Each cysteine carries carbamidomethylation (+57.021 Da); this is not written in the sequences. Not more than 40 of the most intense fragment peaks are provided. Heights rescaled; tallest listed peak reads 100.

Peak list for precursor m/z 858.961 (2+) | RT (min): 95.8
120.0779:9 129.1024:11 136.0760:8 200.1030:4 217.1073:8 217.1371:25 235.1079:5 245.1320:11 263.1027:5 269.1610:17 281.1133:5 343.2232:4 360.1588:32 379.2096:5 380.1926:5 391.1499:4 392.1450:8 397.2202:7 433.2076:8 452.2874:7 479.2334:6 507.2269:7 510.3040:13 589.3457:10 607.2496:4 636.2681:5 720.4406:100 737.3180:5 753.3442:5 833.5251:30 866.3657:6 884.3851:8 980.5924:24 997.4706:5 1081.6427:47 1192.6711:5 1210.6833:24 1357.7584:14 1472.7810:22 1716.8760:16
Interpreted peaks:
m/z 269.1610: y2
m/z 397.2202: y3
m/z 510.3040: y4
m/z 720.4406: y6
m/z 833.5251: y7
m/z 980.5924: y8
m/z 1081.6427: y9
m/z 1210.6833: y10
m/z 1357.7584: y11
m/z 1472.7810: y12
m/z 245.1320: b2
m/z 360.1588: b3
m/z 507.2269: b4
m/z 636.2681: b5
m/z 737.3180: b6
m/z 884.3851: b7
m/z 997.4706: b8
m/z 379.2096: y3-H2O
m/z 380.1926: y3-NH3
m/z 1192.6711: y10-H2O
m/z 217.1371: a2
m/z 479.2334: a4
m/z 235.1079: DF-CO internal
m/z 263.1027: DF internal
m/z 392.1450: DFE internal
m/z 452.2874: PILQ internal
m/z 589.3457: PILQH internal
ID: MLDFETFLPILQHI, probability 99%
Mods: none | Chemical formula: C82H125N17O21S | Explained intensity: 83% | Neutral mass: 1715.907 Da

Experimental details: Neuropeptidomics of the Madeira cockroach nervous system to catalogue neuropeptides present in the circadian clock (accessory medulla). Pooled extracts of brain/retrocerebral complex and accessory medulla tissue were analysed by nanoLC-Orbitrap MS and matched against transcriptome-predicted precursors. Cleavage enzyme: trypsin. Data acquired on Q Exactive Plus.